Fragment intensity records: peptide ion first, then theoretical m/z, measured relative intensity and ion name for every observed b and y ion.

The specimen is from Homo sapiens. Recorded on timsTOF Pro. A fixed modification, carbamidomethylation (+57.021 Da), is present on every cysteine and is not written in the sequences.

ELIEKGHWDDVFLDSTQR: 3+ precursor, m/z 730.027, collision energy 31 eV
243.13 ... 39 = b2
356.22 ... 57 = b3
612.29 ... 53 = b10^2+
849.41 ... 30 = b14^2+
866.44 ... 24 = y7
916.93 ... 100 = y15^2+
943.45 ... 44 = b16^2+
973.47 ... 65 = y16^2+
993.52 ... 48 = b8
1007.48 ... 17 = b17^2+

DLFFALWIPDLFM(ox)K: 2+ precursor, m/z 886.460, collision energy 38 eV
376.19 ... 54 = b3
441.22 ... 19 = y3
523.26 ... 28 = b4
554.30 ... 23 = y4
594.29 ... 55 = b5
669.33 ... 8 = y5
707.38 ... 52 = b6
766.38 ... 100 = y6
879.46 ... 47 = y7
893.46 ... 42 = b7
1006.54 ... 16 = b8
1065.54 ... 21 = y8
1178.63 ... 10 = y9
1249.66 ... 25 = y10

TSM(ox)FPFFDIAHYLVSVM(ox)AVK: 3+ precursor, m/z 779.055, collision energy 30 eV
336.12 ... 55 = b3
483.19 ... 100 = b4
673.88 ... 86 = y12^2+
804.93 ... 53 = y14^2+
874.38 ... 45 = b7
926.99 ... 50 = y16^2+
1000.52 ... 67 = y17^2+
1074.04 ... 81 = y18^2+

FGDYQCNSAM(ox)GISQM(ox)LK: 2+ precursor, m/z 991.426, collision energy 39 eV
320.12 ... 100 = b3
407.23 ... 62 = y3
483.19 ... 49 = b4
535.29 ... 46 = y4
611.25 ... 21 = b5
622.32 ... 67 = y5
771.28 ... 68 = b6
792.43 ... 53 = y7
885.32 ... 30 = b7
939.46 ... 26 = y8
1010.50 ... 38 = y9
1043.39 ... 35 = b9
1097.53 ... 19 = y10

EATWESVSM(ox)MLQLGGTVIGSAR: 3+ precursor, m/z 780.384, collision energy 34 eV
465.77 ... 51 = y10^2+
503.29 ... 41 = y5
602.36 ... 66 = y6
760.43 ... 43 = y8
768.90 ... 56 = y15^2+
817.45 ... 29 = y9
818.43 ... 100 = y16^2+
890.39 ... 58 = b8
930.54 ... 20 = y10
1037.42 ... 47 = b9
1058.60 ... 41 = y11
1168.46 ... 27 = b10

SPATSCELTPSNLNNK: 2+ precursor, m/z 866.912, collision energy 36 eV
357.18 ... 91 = b4
602.33 ... 60 = y5
786.41 ... 100 = y7
947.41 ... 84 = b9
1000.54 ... 52 = y9

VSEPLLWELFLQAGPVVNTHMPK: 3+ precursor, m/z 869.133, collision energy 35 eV
244.17 ... 36 = y2
413.20 ... 81 = b4
413.72 ... 48 = y7^2+
511.78 ... 66 = y9^2+
512.26 ... 35 = y4
526.29 ... 57 = b5
540.29 ... 85 = y10^2+
575.81 ... 63 = y11^2+
639.37 ... 20 = b6
639.83 ... 5 = y12^2+
696.38 ... 13 = y13^2+
727.36 ... 25 = y6
769.91 ... 70 = y14^2+
825.45 ... 26 = b7
826.42 ... 26 = y7
826.45 ... 57 = y15^2+
890.97 ... 78 = y16^2+
925.49 ... 32 = y8
954.49 ... 46 = b8
984.01 ... 100 = y17^2+
1022.55 ... 32 = y9
1040.56 ... 49 = y18^2+
1067.58 ... 5 = b9
1079.57 ... 19 = y10
1145.62 ... 63 = y20^2+
1150.60 ... 48 = y11
1210.15 ... 58 = y21^2+
1214.65 ... 33 = b10
1538.81 ... 23 = y14

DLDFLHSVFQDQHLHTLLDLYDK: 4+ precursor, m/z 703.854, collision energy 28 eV
229.12 ... 99 = b2
344.15 ... 54 = b3
425.20 ... 58 = y3
491.21 ... 57 = b4
538.29 ... 56 = y4
604.30 ... 23 = b5
653.31 ... 62 = y5
684.37 ... 93 = y11^2+
741.36 ... 94 = b6
748.40 ... 100 = y12^2+
766.40 ... 8 = y6
805.91 ... 75 = y13^2+
828.39 ... 46 = b7
848.41 ... 39 = b14^2+
869.94 ... 94 = y14^2+
879.48 ... 69 = y7
916.94 ... 76 = b15^2+
927.46 ... 37 = b8
943.48 ... 78 = y15^2+
980.53 ... 45 = y8
1036.53 ... 33 = y17^2+
1138.06 ... 69 = b19^2+

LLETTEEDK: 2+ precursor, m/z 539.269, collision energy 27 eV
227.18 ... 69 = b2
262.14 ... 100 = y2
356.22 ... 57 = b3
391.18 ... 25 = y3
520.22 ... 63 = y4
621.27 ... 83 = y5
722.32 ... 50 = y6
851.36 ... 100 = y7
931.43 ... 46 = b8
964.45 ... 53 = y8